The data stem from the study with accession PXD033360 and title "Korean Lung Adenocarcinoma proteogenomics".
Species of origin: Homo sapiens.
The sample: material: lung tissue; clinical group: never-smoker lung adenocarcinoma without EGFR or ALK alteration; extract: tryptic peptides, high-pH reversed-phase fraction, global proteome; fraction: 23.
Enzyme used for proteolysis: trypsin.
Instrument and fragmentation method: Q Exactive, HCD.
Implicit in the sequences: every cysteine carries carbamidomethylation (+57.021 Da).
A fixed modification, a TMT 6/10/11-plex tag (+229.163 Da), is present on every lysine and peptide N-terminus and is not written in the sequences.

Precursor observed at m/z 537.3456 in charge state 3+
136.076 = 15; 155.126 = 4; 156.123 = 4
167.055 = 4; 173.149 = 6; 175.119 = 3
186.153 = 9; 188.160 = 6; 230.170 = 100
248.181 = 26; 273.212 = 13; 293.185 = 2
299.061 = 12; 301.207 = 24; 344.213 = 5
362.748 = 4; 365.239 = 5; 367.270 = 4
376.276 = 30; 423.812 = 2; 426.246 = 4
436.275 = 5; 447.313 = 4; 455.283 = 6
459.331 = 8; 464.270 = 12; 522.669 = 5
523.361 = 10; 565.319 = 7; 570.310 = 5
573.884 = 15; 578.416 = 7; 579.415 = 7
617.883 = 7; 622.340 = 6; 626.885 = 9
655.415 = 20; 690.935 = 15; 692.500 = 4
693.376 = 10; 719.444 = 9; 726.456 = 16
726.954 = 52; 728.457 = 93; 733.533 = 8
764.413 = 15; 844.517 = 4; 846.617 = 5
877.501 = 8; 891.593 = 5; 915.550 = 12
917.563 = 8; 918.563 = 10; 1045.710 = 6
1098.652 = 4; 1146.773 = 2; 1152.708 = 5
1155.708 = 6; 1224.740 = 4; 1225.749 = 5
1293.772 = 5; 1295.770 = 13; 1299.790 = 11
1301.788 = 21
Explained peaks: y1 +K (376.276), y2 +K (733.533), y2^2 (367.270), y3 +I (846.617), y3^2 (423.812), y4^2 +A (459.331), y6 +GA (1045.710), y6^2 (523.361), y7^2 +T (573.884), y8^2 +Y (655.415), b1 +A (301.207), b2 +Y (464.270), b3 +T (565.319), b4 +G (622.340), b5 +A (693.376), b6 +A (764.413), b7 +I (877.501), b8^2 +K (617.883), a1 (273.212), a2 (436.275), imm Y (136.076), whole tag (230.170)
Candidate: AYTGAAIKK, probability 0.99
Modified residues: only the fixed ones
Elemental formula: C66[13C]12H131N14[15N]3O18
Calculated monoisotopic mass: 1609.0172 Da
Precursor mass error: -1.4 ppm
Taxon: Homo sapiens
Order not shown by the fragments: none